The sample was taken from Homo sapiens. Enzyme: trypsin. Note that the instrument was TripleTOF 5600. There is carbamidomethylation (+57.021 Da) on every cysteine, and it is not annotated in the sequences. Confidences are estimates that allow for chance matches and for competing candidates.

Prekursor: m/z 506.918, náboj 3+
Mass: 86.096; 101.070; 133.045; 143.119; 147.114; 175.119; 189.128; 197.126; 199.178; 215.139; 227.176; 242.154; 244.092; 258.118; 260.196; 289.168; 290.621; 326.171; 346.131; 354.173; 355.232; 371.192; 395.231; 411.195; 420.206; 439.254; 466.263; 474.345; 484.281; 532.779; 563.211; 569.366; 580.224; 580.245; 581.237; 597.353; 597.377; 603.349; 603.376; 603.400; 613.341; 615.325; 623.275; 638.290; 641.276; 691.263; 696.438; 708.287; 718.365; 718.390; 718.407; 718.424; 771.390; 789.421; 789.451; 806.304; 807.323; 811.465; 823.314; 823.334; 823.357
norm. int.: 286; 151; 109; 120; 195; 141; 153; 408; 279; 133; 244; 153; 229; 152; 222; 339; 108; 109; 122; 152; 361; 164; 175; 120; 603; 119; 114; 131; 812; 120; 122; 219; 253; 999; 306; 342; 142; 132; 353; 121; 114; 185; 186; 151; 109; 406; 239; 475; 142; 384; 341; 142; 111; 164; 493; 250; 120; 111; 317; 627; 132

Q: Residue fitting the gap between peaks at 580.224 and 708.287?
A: Taking the difference yields 128.063, in agreement with glutamine (Q), residue mass 128.059.

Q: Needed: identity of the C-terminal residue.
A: Arginine [R].

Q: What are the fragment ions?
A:
imm(L/I): 86.096
imm(Q): 101.070
y1: 175.119
a2: 199.178
b2: 227.176
internal-DQ: 244.092
y2: 289.168
y4^2: 290.621
y5-NH3^2: 346.131
b3: 355.232
internal-LQE: 371.192
y3: 420.206
b4-H2O: 466.263
b4: 484.281
y4-NH3: 563.211
a5: 569.366
y4: 580.224
b5: 597.353
y5-NH3: 691.263
b6: 696.438
y5: 708.287
y6-NH3: 806.304
b7: 811.465
y6: 823.314

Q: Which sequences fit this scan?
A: LLQEIVDQCMNR
P(correct): 99%

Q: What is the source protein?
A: Serine palmitoyltransferase 1 (SPTLC1, O15269), residues 411 to 422.